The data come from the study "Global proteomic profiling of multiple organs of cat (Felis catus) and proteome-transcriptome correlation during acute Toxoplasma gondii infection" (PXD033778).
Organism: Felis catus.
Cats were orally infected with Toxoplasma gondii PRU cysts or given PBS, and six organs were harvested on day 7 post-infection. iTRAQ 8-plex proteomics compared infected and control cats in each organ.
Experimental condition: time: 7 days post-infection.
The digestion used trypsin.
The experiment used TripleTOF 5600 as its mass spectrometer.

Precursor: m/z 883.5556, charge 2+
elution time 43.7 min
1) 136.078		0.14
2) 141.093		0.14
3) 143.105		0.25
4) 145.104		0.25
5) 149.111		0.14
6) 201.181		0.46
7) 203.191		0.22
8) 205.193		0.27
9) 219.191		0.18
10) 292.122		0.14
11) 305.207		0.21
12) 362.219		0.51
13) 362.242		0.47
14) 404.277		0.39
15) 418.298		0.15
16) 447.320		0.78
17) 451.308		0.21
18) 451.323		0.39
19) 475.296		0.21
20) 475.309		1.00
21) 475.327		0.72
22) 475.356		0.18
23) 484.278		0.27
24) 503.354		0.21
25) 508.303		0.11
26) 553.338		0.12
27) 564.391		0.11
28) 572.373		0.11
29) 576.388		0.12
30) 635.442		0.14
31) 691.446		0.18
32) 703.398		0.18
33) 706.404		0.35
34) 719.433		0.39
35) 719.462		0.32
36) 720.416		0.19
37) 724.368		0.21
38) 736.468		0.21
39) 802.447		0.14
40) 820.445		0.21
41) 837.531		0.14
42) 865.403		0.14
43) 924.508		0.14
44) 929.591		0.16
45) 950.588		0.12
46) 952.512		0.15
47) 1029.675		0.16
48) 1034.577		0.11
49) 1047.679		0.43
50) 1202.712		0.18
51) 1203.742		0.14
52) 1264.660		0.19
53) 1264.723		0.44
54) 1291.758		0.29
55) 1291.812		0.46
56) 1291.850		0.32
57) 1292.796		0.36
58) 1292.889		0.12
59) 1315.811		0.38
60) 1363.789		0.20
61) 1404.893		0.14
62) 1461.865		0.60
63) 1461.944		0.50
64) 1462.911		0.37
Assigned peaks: 451.32 y(1) | 635.44 y(3) | 837.53 y(5) | 1047.68 y(7) | 1291.81 y(9) | 1404.89 y(10) | 362.24 b(1) | 475.33 b(2) | 572.37 b(3) | 719.43 b(4) | 929.59 b(6) | 1202.71 b(9) | 1315.81 b(10) | 719.46 y(4)-NH3 | 1029.68 y(7)-H2O | 447.32 a(2) | 691.45 a(4) | 484.28 internal PLTTA
Proposed sequence: [iTRAQ8plex]-GLPFPLTTAIK[iTRAQ8plex] - 99%
PTMs: an iTRAQ 8-plex tag on the N-terminus and an iTRAQ 8-plex tag on K11
Monoisotopic mass: 1765.0963 Da
Backbone bonds with an ion: 8 of 10
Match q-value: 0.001